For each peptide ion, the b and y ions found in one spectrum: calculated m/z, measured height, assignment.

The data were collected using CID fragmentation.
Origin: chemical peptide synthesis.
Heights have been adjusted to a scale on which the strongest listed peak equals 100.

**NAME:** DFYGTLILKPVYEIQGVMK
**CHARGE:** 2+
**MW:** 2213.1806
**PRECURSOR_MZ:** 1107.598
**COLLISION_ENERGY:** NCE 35
426.166 = 2 (b(3))
434.243 = 5 (y(4))
483.187 = 1 (b(4))
562.302 = 3 (y(5))
574.821 = 2 (b(10)++)
582.310 = 2 (y(10)++)
584.235 = 4 (b(5))
624.355 = 1 (b(11)++)
646.358 = 2 (y(11)++)
675.386 = 5 (y(6))
697.319 = 11 (b(6))
702.900 = 3 (y(12)++)
759.442 = 2 (y(13)++)
770.408 = 1 (b(13)++)
804.428 = 2 (y(7))
810.403 = 15 (b(7))
815.984 = 4 (y(14)++)
826.950 = 1 (b(14)++)
866.508 = 2 (y(15)++)
890.980 = 1 (b(15)++)
895.018 = 5 (y(16)++)
919.490 = 9 (b(16)++)
923.487 = 14 (b(8))
967.492 = 9 (y(8))
969.025 = 4 (b(17)++)
976.550 = 13 (y(17)++)
1034.545 = 4 (b(18)++)
1050.084 = 28 (y(18)++)
1051.582 = 9 (b(9))
1066.560 = 5 (y(9))
1163.613 = 100 (y(10))
1247.703 = 3 (b(11))
1291.708 = 44 (y(11))
1404.792 = 42 (y(12))
1410.767 = 2 (b(12))
1517.876 = 22 (y(13))
1539.809 = 6 (b(13))
1630.960 = 3 (y(14))
1652.893 = 2 (b(14))
1732.008 = 1 (y(15))
1780.952 = 3 (b(15))
1937.042 = 3 (b(17))
//

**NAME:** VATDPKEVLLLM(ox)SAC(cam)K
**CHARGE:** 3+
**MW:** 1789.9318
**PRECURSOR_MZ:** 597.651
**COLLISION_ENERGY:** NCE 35
171.113 = 1 (b(2))
272.160 = 4 (b(3))
307.143 = 20 (y(2))
363.170 = 26 (y(6)++)
371.193 = 1 (b(7)++)
378.181 = 14 (y(3))
387.187 = 9 (b(4))
419.712 = 33 (y(7)++)
420.727 = 6 (b(8)++)
465.213 = 47 (y(4))
476.254 = 12 (y(8)++)
477.269 = 35 (b(9)++)
484.240 = 10 (b(5))
525.788 = 16 (y(9)++)
533.811 = 73 (b(10)++)
590.309 = 16 (y(10)++)
612.248 = 92 (y(5))
663.871 = 55 (b(12)++)
702.883 = 31 (y(12)++)
707.387 = 24 (b(13)++)
725.332 = 100 (y(6))
741.378 = 4 (b(7))
742.905 = 11 (b(14)++)
760.397 = 8 (y(13)++)
810.920 = 89 (y(14)++)
822.920 = 97 (b(15)++)
838.416 = 38 (y(7))
840.446 = 21 (b(8))
846.439 = 11 (y(15)++)
951.500 = 3 (y(8))
953.530 = 47 (b(9))
1066.614 = 32 (b(10))
1179.611 = 3 (y(10))
//

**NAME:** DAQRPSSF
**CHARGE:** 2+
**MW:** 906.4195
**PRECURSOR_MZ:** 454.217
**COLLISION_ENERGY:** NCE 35
166.086 = 20 (y(1))
187.071 = 13 (b(2))
253.118 = 11 (y(2))
297.156 = 3 (y(5)++)
315.130 = 9 (b(3))
340.150 = 2 (y(3))
361.185 = 33 (y(6)++)
371.678 = 10 (b(7)++)
396.704 = 6 (y(7)++)
437.203 = 100 (y(4))
471.231 = 83 (b(4))
568.284 = 2 (b(5))
593.304 = 43 (y(5))
655.316 = 12 (b(6))
721.363 = 31 (y(6))
742.348 = 32 (b(7))
//

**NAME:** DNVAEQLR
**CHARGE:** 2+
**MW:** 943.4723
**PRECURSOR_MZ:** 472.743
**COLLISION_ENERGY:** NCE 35
175.119 = 7 (y(1))
230.077 = 40 (b(2))
288.203 = 7 (y(2))
329.146 = 35 (b(3))
358.208 = 5 (y(6)++)
400.183 = 13 (b(4))
415.230 = 1 (y(7)++)
416.262 = 14 (y(3))
529.225 = 6 (b(5))
545.304 = 38 (y(4))
616.341 = 100 (y(5))
657.284 = 3 (b(6))
715.410 = 24 (y(6))
770.368 = 6 (b(7))
//

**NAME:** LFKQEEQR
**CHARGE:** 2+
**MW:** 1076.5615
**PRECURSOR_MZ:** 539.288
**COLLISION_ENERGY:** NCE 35
175.119 = 7 (y(1))
261.160 = 7 (b(2))
303.178 = 19 (y(2))
323.682 = 2 (b(5)++)
345.164 = 1 (y(5)++)
388.203 = 2 (b(6)++)
389.255 = 10 (b(3))
409.212 = 100 (y(6)++)
432.220 = 21 (y(3))
452.232 = 6 (b(7)++)
482.746 = 46 (y(7)++)
517.313 = 61 (b(4))
561.263 = 37 (y(4))
646.356 = 10 (b(5))
689.321 = 82 (y(5))
775.398 = 13 (b(6))
817.416 = 33 (y(6))
903.457 = 9 (b(7))
//

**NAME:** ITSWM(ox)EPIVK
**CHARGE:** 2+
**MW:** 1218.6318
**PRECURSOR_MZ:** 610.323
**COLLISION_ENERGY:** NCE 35
215.139 = 16 (b(2))
246.181 = 7 (y(2))
302.171 = 3 (b(3))
359.265 = 3 (y(3))
456.318 = 30 (y(4))
459.741 = 9 (y(7)++)
488.250 = 6 (b(4))
503.257 = 100 (y(8)++)
553.781 = 34 (y(9)++)
585.361 = 22 (y(5))
635.286 = 6 (b(5))
732.396 = 39 (y(6))
764.328 = 13 (b(6))
861.381 = 3 (b(7))
918.475 = 25 (y(7))
974.465 = 10 (b(8))
1005.507 = 88 (y(8))
1073.534 = 33 (b(9))
1106.555 = 6 (y(9))
//